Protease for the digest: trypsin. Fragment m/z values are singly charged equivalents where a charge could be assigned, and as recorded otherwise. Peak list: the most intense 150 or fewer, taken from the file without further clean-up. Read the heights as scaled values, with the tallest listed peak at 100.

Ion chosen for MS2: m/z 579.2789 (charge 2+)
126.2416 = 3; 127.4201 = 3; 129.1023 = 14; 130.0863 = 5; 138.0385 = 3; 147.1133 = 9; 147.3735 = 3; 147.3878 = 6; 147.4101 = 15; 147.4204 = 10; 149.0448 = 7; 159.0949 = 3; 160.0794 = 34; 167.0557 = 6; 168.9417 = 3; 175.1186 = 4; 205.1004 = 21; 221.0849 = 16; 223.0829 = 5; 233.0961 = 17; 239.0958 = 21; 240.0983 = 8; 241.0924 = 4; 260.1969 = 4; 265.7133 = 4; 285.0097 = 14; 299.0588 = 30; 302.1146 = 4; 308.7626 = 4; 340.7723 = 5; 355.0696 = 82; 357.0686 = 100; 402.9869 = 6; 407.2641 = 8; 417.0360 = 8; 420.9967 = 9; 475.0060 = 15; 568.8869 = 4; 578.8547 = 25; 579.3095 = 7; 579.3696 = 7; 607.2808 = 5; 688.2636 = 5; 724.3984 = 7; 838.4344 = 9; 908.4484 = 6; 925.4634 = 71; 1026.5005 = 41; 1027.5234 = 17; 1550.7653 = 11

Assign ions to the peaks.
147.1133: y1
260.1969: y2
407.2641: y3
724.3984: y6
838.4344: y7
925.4634: y8
1026.5005: y9
233.0961: b2
129.1023: y1-18
130.0863: y1-17
908.4484: y8-17
302.1146: b3-18
205.1004: a2

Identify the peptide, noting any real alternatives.
MTSNSTEFLK
Chance of being right: 0.99

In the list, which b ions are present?
b2.

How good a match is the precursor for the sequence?
Theoretical m/z 579.2790; mass error -0.2 ppm.